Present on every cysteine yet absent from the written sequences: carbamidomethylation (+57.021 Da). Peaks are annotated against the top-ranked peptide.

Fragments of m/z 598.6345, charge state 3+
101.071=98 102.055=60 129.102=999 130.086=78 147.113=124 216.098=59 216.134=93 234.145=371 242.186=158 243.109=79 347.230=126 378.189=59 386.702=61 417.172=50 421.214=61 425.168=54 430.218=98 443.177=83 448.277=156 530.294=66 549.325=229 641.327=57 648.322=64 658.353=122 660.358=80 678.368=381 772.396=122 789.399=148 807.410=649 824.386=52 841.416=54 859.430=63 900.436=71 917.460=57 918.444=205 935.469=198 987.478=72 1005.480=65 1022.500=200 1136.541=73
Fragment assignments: nothing assigned
Suggested sequence: unknown

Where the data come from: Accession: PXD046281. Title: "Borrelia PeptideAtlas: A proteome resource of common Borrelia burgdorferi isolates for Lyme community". The sample under study is from Borreliella burgdorferi.